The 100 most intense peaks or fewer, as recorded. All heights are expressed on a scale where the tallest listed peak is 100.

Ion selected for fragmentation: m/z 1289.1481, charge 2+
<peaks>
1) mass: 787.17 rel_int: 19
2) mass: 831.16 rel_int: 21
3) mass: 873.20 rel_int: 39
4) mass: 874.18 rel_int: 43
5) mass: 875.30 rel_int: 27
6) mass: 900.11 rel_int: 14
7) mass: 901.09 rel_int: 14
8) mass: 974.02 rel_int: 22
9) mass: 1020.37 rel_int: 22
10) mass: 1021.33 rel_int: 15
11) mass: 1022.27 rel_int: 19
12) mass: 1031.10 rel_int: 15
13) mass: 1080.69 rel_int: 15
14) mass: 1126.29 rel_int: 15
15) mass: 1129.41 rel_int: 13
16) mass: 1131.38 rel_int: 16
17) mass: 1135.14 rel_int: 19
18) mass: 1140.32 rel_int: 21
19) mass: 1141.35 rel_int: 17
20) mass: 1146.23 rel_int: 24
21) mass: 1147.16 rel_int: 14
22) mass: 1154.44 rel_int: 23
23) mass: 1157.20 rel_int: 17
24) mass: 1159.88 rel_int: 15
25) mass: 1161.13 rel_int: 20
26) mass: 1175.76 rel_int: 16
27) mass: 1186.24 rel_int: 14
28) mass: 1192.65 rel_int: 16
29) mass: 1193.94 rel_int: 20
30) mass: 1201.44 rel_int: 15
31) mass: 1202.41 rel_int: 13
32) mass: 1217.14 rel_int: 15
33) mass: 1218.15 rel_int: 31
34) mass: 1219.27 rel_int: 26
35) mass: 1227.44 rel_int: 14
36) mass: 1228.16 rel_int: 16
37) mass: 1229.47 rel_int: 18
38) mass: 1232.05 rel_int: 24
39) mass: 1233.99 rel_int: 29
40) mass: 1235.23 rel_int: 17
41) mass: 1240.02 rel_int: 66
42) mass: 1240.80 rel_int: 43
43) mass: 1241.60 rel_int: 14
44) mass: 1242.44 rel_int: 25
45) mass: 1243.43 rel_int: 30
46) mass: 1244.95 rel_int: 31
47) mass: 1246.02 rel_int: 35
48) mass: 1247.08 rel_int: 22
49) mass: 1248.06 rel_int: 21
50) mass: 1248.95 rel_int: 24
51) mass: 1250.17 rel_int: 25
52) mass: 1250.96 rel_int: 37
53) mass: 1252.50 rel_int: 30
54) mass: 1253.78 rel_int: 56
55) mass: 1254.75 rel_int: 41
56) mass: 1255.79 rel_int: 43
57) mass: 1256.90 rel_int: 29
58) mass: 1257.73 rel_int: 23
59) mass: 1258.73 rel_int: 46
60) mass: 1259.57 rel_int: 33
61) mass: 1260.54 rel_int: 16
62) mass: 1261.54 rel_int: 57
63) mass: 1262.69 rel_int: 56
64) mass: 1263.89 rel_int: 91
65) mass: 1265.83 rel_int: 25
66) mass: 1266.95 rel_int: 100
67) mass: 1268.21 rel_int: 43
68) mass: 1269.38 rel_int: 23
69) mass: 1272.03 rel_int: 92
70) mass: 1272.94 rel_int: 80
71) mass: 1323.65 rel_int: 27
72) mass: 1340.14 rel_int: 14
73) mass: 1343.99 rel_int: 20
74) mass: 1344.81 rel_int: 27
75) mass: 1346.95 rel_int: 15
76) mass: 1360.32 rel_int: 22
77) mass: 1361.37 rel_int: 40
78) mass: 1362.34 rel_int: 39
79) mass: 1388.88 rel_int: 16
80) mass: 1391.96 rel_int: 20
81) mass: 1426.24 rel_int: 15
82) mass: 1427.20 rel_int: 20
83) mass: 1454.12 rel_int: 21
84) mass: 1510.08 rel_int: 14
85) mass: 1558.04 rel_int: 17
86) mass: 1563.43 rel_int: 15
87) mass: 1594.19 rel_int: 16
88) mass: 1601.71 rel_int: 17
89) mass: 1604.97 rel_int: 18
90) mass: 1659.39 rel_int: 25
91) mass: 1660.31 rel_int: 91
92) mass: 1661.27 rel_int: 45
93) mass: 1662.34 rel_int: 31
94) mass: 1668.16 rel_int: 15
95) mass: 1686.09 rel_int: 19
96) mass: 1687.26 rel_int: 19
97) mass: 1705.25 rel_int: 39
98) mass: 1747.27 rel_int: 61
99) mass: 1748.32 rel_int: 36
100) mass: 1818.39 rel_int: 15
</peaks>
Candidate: EEFLIQASPSDPENFPFVVLGNK
Assignment confidence: 0.45
Other possibilities: EEFLIQASPSDPENFPFVVIGNK - 0.45
These differ only by I and L, which have the same mass.
Neutral mass: 2576.282 Da
Fragment matches, taking the likeliest candidate:
1263.89  y11
1660.31  y15
1747.27  y16
1661.27  y15 isotope
1705.25  b15
1748.32  y16 isotope
1558.04  b14
1818.39  y17

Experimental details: Digestion enzyme: trypsin. Fragmentation by CID. Fragment tolerance: 0.5 m/z.